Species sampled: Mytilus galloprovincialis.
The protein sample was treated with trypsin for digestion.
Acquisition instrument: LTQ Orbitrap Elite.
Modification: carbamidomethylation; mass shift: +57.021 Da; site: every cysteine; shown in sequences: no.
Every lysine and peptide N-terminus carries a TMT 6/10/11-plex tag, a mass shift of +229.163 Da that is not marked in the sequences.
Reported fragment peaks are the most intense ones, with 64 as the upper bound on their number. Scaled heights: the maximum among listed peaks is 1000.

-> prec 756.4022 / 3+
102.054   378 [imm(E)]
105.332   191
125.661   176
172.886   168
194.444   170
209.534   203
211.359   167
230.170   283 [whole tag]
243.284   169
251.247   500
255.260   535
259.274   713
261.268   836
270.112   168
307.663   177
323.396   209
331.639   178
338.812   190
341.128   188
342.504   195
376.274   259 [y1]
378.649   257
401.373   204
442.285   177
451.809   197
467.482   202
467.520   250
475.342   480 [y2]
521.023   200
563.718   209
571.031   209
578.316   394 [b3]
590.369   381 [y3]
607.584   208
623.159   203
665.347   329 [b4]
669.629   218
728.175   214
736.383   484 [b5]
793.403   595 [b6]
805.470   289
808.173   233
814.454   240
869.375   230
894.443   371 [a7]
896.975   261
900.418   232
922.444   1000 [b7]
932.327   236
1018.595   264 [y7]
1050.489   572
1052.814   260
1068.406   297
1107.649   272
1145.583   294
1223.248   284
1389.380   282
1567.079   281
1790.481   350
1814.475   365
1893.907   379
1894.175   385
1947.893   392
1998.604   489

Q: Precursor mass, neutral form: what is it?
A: The expression (m/z − 1.00728) × 3 evaluates to 2266.185 Da.

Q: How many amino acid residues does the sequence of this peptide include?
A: 17 residues in total.

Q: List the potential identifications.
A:
* AYNSAGEQQATIDVDVK [0.99]

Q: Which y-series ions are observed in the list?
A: y1, y2, y3 and y7.